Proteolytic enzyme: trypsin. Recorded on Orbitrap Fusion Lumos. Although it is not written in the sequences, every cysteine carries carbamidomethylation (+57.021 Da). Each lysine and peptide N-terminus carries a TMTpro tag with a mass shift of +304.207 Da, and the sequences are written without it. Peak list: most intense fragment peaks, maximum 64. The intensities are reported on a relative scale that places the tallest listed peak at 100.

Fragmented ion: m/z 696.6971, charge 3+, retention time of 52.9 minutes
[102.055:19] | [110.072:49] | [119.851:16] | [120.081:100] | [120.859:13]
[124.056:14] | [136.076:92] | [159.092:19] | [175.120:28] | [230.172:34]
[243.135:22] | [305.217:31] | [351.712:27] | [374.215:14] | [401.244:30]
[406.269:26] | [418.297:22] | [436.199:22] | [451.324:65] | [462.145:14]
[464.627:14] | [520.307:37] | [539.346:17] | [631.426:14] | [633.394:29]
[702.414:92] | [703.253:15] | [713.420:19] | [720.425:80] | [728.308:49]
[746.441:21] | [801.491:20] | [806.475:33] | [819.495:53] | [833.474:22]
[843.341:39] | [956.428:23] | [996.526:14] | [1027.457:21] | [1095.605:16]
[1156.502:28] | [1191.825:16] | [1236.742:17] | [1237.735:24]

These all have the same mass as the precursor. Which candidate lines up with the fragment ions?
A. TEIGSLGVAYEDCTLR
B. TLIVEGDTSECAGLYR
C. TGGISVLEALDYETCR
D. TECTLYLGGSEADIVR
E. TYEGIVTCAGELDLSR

TGGISVLEALDYETCR, listed as C.

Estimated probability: 0.99
Peak annotations:
| m/z | ion |
|---|---|
| 102.055 | immonium E |
| 136.076 | immonium Y |
| 175.120 | y1 |
| 243.135 | internal LE |
| 305.217 | whole tag |
| 406.269 | b1 |
| 436.199 | y3 |
| 520.307 | b3 |
| 633.394 | b4 |
| 702.414 | b5-H2O |
| 720.425 | b5 |
| 728.308 | y5 |
| 801.491 | b6-H2O |
| 819.495 | b6 |
| 843.341 | y6 |
| 956.428 | y7 |
| 1027.457 | y8 |
| 1156.502 | y9 |